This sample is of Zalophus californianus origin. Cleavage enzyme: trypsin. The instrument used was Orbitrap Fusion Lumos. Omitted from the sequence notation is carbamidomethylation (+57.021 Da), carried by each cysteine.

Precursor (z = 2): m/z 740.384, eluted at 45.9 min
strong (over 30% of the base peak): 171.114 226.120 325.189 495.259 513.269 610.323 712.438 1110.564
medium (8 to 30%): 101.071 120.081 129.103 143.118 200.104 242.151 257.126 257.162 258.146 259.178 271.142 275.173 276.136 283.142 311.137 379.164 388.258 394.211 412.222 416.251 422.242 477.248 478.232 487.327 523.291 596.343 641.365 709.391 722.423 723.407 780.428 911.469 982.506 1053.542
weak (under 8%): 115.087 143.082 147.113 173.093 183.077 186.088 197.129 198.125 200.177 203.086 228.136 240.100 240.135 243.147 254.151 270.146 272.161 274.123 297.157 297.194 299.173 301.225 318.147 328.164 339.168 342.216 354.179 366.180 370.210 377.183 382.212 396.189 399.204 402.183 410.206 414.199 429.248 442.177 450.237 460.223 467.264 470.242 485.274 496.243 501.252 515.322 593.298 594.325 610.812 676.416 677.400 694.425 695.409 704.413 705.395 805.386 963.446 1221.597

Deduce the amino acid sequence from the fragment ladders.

The precursor is at m/z 740.384, its charge is 2+, and its neutral mass is 1478.753 Da.

The y series is read from the C-terminus and starts from water plus a proton (19.018):
y1 147.113: +128.095 = K
y2 275.173: +128.060 = Q
y3 422.242: +147.069 = F
y4 523.291: +101.049 = T
y5 610.323: +87.032 = S
y6 709.391: +99.068 = V
y7 780.428: +71.037 = A
y8 911.469: +131.041 = M
y9 982.506: +71.037 = A
y10 1053.542: +71.036 = A
y11 1110.564: +57.022 = G
Spacing between the final y ion and MH+: 369.20 = a gap, left open

From a start of one proton (1.007), the b ions read from the N-terminal end:
b2 171.114: +170.107 = tentatively A + V, or G + L/I, order unknown
b3 242.151: +71.037 = A
b4 370.210: +128.059 = Q

So far the sequence reads {170.107}AQGAAMAVSTFQK, with masses in place of the unread parts.

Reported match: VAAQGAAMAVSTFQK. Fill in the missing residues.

The gap of 170.107 is VA, calculated 170.106.
Total: 1478.755 Da calculated, 1478.753 Da from the precursor.

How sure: 99%
Annotation:
imm Q: 101.071
imm F: 120.081
y1-H2O: 129.103
a2: 143.118
y1: 147.113
b2: 171.114
int GAA: 200.104
b3: 242.151
int AQG: 257.126
y2-H2O: 257.162
y2-NH3: 258.146
int AAQ: 271.142
int AAM: 274.123
y2: 275.173
int AAQG: 328.164
a4: 342.216
b4: 370.210
int TFQ: 377.183
b5-NH3: 410.206
y3: 422.242
y4: 523.291
y5-NH3: 593.298
y5: 610.323
y12-H2O^2: 610.812
y6: 709.391
y7: 780.428
y8: 911.469
y9: 982.506
y10: 1053.542
y11: 1110.564
y12-NH3: 1221.597